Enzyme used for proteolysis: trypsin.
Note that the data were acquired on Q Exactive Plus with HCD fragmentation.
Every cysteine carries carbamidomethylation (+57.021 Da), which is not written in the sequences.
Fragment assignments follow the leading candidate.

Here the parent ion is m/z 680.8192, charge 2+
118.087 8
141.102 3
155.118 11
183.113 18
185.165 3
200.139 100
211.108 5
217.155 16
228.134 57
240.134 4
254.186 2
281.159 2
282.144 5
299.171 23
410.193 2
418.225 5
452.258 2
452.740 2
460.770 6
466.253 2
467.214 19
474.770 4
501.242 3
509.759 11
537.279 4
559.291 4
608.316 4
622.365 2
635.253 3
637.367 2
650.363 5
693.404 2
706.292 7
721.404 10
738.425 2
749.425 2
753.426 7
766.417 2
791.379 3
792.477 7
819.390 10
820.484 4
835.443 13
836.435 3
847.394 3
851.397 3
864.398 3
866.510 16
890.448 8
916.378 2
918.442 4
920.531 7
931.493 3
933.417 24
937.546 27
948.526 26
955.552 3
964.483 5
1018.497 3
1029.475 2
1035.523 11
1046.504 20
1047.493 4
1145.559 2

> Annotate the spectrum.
{"118.087": "y1 +V", "217.155": "y2 +V", "228.134": "b2 +NL", "299.171": "b3 +A", "864.398": "b7", "851.397": "y7-H3PO4", "964.483": "y8-H3PO4", "1035.523": "y9-H3PO4", "211.108": "b2-NH3", "281.159": "b3-H2O", "282.144": "b3-NH3", "766.417": "b7-H3PO4", "933.417": "b8-H3PO4", "467.214": "b8-H3PO4++", "1046.504": "b9-H3PO4", "200.139": "a2"}

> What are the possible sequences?
- NLALS[Phospho]RES[Phospho]LVV 0.99

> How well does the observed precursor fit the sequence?
Taking 680.8173 as the calculated m/z, the error equals +2.8 ppm.

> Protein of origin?
Lipolysis-stimulated lipoprotein receptor (LSR, Q86X29), residues 639 to 649.

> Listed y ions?
y1 and y2.

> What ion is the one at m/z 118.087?
The annotation at m/z 118.087 is y1, which stands for the last residue (V), charge 1+.